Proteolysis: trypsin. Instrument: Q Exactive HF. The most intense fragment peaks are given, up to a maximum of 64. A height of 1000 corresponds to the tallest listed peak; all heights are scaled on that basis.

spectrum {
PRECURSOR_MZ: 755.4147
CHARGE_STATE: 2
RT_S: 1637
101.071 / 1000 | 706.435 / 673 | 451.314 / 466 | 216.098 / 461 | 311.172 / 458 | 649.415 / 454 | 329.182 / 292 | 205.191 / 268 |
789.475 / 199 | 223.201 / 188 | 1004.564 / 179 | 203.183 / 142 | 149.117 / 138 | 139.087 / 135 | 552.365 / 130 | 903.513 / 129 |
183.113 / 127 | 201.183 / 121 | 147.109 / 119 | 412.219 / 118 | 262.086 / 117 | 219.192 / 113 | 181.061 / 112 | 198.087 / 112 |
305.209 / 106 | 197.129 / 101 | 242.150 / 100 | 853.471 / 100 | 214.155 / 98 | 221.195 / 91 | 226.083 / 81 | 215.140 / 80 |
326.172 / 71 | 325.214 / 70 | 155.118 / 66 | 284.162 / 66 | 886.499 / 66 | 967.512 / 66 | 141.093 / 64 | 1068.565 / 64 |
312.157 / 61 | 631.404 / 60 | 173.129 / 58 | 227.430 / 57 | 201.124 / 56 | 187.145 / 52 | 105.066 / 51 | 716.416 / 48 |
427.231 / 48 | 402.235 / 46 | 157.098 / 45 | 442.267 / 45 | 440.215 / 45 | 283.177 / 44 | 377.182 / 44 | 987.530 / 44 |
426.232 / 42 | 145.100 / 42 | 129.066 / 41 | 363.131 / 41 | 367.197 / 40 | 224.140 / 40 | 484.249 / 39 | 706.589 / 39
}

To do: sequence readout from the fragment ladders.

From precursor m/z 755.4147 and charge 2+, the neutral mass comes to 1508.815 Da.

Starting from water plus a proton (19.018), the y series reads from the C-terminus:
y1 451.314: +432.296 = K(+304.21)
y2 552.365: +101.051 = T
y3 649.415: +97.050 = P
y4 706.435: +57.020 = G
y5 853.471: +147.036 = M(+15.99)
y6 967.512: +114.041 = N
y7 1068.565: +101.053 = T
Subtract the last y ion from the whole peptide (MH+): 441.26 = a gap (residues unknown)

b-ion ladder, read starting at the N-terminus, from a single proton (1.007):
b2 201.124: +200.117 = perhaps L/I + S, or T + V (order unknown)
b3 329.182: +128.058 = Q
b4 442.267: +113.085 = L/I

Result: {200.117}QLTNM(ox)GPTK(itraq8), incomplete where a mass is shown. Read L as L or I.

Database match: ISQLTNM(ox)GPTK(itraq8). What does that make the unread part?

200.117 = IS (calculated 200.116)
Calculated mass 1508.818 Da; observed 1508.815 Da.

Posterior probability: 0.99
Annotation:
immonium Q 101.071
a2 173.129
b2-H2O 183.113
b2 201.124
whole tag 305.209
b3-H2O 311.172
b3-NH3 312.157
b3 329.182
internal TNM(ox) 363.131
b4 442.267
y1 451.314
y2 552.365
y3-H2O 631.404
y3 649.415
y4 706.435
y5-CH4SO 789.475
y5 853.471
y6-CH4SO 903.513
y6 967.512
y7-CH4SO 1004.564
y7 1068.565